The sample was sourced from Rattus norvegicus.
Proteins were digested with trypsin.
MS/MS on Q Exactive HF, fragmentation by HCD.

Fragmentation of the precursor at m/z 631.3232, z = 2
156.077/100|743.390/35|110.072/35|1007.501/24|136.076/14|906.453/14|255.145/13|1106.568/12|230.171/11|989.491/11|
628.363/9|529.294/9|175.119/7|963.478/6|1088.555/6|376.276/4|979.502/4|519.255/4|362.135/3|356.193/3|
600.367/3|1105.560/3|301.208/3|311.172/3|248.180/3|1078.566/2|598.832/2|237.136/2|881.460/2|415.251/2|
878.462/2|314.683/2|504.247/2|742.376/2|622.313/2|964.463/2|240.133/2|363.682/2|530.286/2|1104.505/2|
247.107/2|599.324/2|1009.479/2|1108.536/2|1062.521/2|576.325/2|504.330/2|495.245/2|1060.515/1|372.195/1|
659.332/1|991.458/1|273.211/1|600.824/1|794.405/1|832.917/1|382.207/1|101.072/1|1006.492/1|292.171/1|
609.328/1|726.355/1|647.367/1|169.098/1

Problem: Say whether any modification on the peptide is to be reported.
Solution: Yes, the peptide bears a TMT 6/10/11-plex tag on the N-terminus.

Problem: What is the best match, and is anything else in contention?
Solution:
1) [TMT6plex]-ANNVDYTVH - 99%

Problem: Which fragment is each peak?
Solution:
156.077,y1
743.390,b5
110.072,immonium H
1007.501,b7
136.076,immonium Y
906.453,b6
255.145,y2
1106.568,b8
230.171,whole tag
989.491,b7-H2O
628.363,b4
529.294,b3
1088.555,b8-H2O
979.502,a7
519.255,y4
356.193,y3
600.367,a4
301.208,b1
237.136,y2-H2O
415.251,b2
878.462,a6
622.313,precursor-H2O 2+
273.211,a1

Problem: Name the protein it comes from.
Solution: Tripeptidyl-peptidase 2 (Tpp2, Q64560), residues 468 to 476.

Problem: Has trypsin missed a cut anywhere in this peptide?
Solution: Count: 0.

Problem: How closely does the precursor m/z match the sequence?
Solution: Expected m/z 631.3224; deviation +1.3 ppm.

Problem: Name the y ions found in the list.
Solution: y1, y2, y3 and y4.